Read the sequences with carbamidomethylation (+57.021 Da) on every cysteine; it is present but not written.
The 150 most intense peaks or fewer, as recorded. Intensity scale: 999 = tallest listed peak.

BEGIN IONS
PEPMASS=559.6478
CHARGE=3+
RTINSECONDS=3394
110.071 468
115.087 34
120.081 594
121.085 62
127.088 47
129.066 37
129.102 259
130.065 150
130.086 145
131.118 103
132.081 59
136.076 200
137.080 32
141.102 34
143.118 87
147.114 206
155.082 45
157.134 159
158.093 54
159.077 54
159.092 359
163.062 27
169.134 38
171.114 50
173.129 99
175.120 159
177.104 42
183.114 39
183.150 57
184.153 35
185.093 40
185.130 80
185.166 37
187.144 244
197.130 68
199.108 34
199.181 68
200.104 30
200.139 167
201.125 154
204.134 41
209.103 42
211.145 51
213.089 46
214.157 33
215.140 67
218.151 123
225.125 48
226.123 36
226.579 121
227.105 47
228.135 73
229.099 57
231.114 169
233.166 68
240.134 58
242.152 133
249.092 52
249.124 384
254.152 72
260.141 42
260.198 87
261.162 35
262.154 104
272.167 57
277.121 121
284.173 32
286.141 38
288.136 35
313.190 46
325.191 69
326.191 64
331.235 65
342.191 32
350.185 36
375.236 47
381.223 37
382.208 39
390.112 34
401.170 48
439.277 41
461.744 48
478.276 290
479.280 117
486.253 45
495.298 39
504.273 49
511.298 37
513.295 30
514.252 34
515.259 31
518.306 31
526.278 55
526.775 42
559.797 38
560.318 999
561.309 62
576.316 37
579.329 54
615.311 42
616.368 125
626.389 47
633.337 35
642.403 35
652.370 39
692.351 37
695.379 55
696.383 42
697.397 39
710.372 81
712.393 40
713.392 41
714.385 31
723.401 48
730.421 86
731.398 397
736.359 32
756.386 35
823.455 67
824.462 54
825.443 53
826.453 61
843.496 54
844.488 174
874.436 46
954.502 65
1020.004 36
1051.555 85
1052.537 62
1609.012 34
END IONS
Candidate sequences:
- IQAISLPMIMTPPHK [secure]
Molecular formula: C76H129N19O19S2 | Mass error: +3.7 ppm | Backbone bonds with an ion: 11 of 14 | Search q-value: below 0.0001 | Neutral mass: 1675.922 Da | Residues the ladder does not order: I1-Q2, I4-L6
Annotated peaks:
* 147.114 = y(1) +K
* 284.173 = y(2) +H
* 381.223 = y(3) +P
* 478.276 = y(4) +P
* 579.329 = y(5) +T
* 710.372 = y(6) +M
* 823.455 = y(7) +I
* 954.502 = y(8) +M
* 1051.555 = y(9) +P
* 526.278 = y(9) 2+
* 242.152 = b(2) +IQ
* 313.190 = b(3) +A
* 626.389 = b(6) +ISL
* 129.102 = y(1)-H2O
* 130.086 = y(1)-NH3
* 561.309 = y(5)-H2O
* 692.351 = y(6)-H2O
* 225.125 = b(2)-NH3
* 495.298 = b(5)-H2O
* 214.157 = a(2)
* 110.071 = immonium H
* 479.280 = y(4) M+1
* 526.775 = y(9) 2+ M+1
* 824.462 = y(7) M+1

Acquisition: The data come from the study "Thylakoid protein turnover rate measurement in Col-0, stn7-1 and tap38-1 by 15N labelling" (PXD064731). The sample was obtained from Arabidopsis thaliana. The study asks how state transitions affect thylakoid protein turnover in Arabidopsis. In vivo 15N labelling was used to measure turnover rates in wild type Col-0 and in stn7-1 and tap38-1 knockout mutants, which are locked in State I and State II respectively. Only two wild-type runs, at labelling time points T0 and T1, are present here. Conditions of this sample: strain: Col-0; genotype: wild type; treatment: 15N metabolic labelling. The digest was prepared with trypsin. Spectra were acquired by HCD fragmentation; the instrument was Orbitrap Exploris 240.